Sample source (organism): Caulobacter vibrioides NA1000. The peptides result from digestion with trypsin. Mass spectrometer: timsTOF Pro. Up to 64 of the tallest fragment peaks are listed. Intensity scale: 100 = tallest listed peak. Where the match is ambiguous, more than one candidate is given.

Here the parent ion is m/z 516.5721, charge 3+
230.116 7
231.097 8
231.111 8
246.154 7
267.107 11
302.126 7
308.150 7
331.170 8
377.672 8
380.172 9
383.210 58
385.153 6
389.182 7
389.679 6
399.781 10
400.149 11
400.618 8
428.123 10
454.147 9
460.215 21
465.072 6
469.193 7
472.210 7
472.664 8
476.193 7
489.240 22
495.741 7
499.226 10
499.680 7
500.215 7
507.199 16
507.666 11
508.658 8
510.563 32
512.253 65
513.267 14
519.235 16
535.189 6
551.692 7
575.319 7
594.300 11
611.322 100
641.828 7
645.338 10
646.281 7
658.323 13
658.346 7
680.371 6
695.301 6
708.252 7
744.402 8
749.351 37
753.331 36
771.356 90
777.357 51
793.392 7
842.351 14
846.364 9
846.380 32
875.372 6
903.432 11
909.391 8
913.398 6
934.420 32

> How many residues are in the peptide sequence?
Number of residues: 13.

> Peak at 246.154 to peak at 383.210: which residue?
The separation is 137.056, consistent with histidine (H) at residue mass 137.059.

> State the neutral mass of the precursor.
It comes to 1546.694 Da, via (m/z − 1.00728) × 3.

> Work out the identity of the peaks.
246.154 -> y2; 383.210 -> y3; 512.253 -> y4; 611.322 -> y5; 771.356 -> y6; 934.420 -> y7; 331.170 -> b3; 460.215 -> b4; 777.357 -> b7; 389.182 -> b7 2+; 469.193 -> b8 2+; 594.300 -> y5-NH3; 753.331 -> y6-H2O; 377.672 -> y6-NH3 2+; 499.226 -> b5-H2O; 500.215 -> b5-NH3; 380.172 -> b7-H2O 2+; 749.351 -> a7; 510.563 -> prec-H2O 3+; 267.107 -> EH internal

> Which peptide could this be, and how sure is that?
RSSEGPYC(cam)VEHAR
Confidence: 99%
Competing matches: -

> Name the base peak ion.
The peak at m/z 611.322 comes from y5, that is, the last 5 residues (VEHAR), charge 1+.

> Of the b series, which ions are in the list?
b3, b4, b7 and b8.